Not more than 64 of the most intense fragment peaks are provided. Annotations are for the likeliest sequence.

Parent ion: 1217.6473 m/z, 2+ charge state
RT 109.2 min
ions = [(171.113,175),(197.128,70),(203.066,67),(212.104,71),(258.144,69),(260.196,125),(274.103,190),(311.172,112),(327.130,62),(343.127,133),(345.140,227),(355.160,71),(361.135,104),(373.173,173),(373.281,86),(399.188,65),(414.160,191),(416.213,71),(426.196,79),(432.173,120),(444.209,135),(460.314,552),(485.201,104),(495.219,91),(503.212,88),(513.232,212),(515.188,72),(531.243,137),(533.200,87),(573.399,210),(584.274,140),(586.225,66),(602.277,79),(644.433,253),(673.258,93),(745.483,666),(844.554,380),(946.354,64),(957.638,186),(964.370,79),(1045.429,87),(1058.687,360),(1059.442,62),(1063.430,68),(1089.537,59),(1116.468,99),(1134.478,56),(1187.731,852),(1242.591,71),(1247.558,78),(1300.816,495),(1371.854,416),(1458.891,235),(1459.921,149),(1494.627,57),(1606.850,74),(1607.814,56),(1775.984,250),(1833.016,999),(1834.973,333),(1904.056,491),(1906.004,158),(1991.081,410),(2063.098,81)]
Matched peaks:
b2 171.11
internal SD 203.07
b3 258.14
y2 260.20
internal SDA 274.10
internal DASA 345.14
b4-H2O 355.16
internal SDAS 361.14
b4 373.17
y3 373.28
a5 416.21
b5-H2O 426.20
b5 444.21
y4 460.31
b6-H2O 513.23
b6 531.24
y5 573.40
b7-H2O 584.27
b7 602.28
y6 644.43
y7 745.48
y8 844.55
y9 957.64
b12-H2O 1045.43
y10 1058.69
b12 1063.43
b13-H2O 1116.47
b13 1134.48
y11 1187.73
b14 1247.56
y12 1300.82
y13 1371.85
y14 1458.89
y17 1775.98
y18 1833.02
y19 1904.06
y20 1991.08
Candidate peptides:
1. AVSDASAGD[Dehydrated]YGSAIETLVTAISLIK (85%)
2. something unlisted (15%)
Modifications: dehydration on D9 | Formula: C107H176N26O38 | Monoisotopic mass: 2433.2639 Da | Mass error: +6.6 ppm | Explained intensity: 78% | Backbone bonds with an ion: 20 of 24 | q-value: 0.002 | Protein match: Cleavage and polyadenylation specificity factor subunit 6 (CPSF6, Q16630) | Neutral mass: 2433.280 Da | Residues whose order the peaks leave open: A1-V2, D9-G11, I24-K25

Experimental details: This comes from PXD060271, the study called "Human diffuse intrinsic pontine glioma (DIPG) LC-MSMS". Sample: Homo sapiens. Digested with trypsin. MS instrument: Q Exactive HF | fragmentation: HCD.